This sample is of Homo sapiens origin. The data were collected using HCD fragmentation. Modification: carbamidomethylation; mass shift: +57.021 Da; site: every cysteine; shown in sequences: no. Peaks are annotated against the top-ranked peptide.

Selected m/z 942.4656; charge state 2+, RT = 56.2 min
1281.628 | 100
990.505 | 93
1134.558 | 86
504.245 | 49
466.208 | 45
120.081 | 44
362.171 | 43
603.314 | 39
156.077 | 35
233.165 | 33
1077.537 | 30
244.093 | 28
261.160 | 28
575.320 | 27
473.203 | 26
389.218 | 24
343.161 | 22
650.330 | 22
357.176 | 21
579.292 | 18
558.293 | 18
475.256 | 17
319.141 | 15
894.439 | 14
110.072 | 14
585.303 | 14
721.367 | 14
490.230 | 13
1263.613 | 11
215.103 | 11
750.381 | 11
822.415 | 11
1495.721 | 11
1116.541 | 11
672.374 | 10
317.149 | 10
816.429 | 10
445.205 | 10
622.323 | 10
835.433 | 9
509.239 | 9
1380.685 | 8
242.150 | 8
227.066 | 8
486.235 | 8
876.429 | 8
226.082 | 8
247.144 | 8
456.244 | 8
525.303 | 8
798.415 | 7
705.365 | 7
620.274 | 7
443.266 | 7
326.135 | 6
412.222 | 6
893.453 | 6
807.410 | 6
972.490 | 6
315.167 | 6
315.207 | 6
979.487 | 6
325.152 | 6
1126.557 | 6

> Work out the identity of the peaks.
y1 +H = 156.077 | y2 +Y = 319.141 | y3 +F = 466.208 | y4 +I = 579.292 | y5 +A = 650.330 | y6 +A = 721.367 | y7 +T = 822.415 | y8 +A = 893.453 | y9 +P = 990.505 | y10 +S = 1077.537 | y11 +G = 1134.558 | y12 +F = 1281.628 | y13 +V = 1380.685 | y14 +D = 1495.721 | b2 +FL = 261.160 | b3 +Q = 389.218 | b4 +D = 504.245 | b5 +V = 603.314 | b6 +F = 750.381 | b7 +G = 807.410 | b8 +S = 894.439 | y9-H2O = 972.490 | y11-H2O = 1116.541 | y12-H2O = 1263.613 | b4-H2O = 486.235 | b5-H2O = 585.303 | b8-H2O = 876.429 | a2 = 233.165 | a5 = 575.320 | int. DV = 215.103 | int. LQ = 242.150 | int. QD = 244.093 | int. VF = 247.144 | int. ATAA = 315.167 | int. QDV = 343.161 | int. LQD = 357.176 | int. DVF = 362.171 | int. PATAA = 412.222 | int. LQDV = 456.244 | int. QDVF = 490.230 | int. PATAAI = 525.303 | Imm-H = 110.072 | Imm-F = 120.081

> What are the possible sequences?
#1 FLQDVFGSPATAAIFYH - 0.99

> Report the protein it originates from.
NCK-interacting protein with SH3 domain (NCKIPSD, Q9NZQ3), residues 617 to 633.